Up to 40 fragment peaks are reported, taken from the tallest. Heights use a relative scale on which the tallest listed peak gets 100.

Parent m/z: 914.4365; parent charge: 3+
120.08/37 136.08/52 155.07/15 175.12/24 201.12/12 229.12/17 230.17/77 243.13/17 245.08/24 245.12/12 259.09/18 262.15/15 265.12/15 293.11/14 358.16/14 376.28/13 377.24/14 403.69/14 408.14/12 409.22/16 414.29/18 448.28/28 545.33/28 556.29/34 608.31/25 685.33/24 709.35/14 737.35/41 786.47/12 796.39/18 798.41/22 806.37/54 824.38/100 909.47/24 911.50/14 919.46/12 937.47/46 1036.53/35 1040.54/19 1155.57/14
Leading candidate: [TMT6plex]-FAC[Carbamidomethyl]ESIVEEYEDELIEFFSR
Match confidence: very strong, 99%
Other possibilities: none found
Modifications: a TMT 6/10/11-plex tag on the N-terminus and carbamidomethylation on C3 | Elemental formula: C121[13C]4H182N25[15N]O41S | Calculated monoisotopic mass: 2740.2781 Da | Share of listed intensity explained: 90% | Bonds covered: 16 of 19 | Protein: Protein canopy homolog 2 (Cnpy2, Q9QXT0) | Protein positions: 135-154 | Species: Mus musculus | Measured neutral mass: 2740.288 Da | Residues whose order the peaks leave open: E8-E11
Fragment annotation:
  175.12 y1
  262.15 y2
  409.22 y3
  556.29 y4
  685.33 y5
  798.41 y6
  911.50 y7
  1040.54 y8
  1155.57 y9
  377.24 b1
  448.28 b2
  608.31 b3
  737.35 b4
  824.38 b5
  937.47 b6
  1036.53 b7
  245.12 y2-NH3
  806.37 b5-H2O
  919.46 b6-H2O
  709.35 a4
  796.39 a5
  909.47 a6
  201.12 int SI
  229.12 int VE
  243.13 int EL
  245.08 int ED
  259.09 int EE
  265.12 int EY-CO
  293.11 int EY
  358.16 int VEE
  408.14 int YED
  120.08 imm(F)
  136.08 imm(Y)
  230.17 whole tag

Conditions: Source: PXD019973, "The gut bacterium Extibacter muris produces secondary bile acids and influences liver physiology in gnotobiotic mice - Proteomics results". Sample origin: Mus musculus. Recorded for this sample: material: liver. Protease: trypsin. Instrument for these spectra: Q Exactive HF.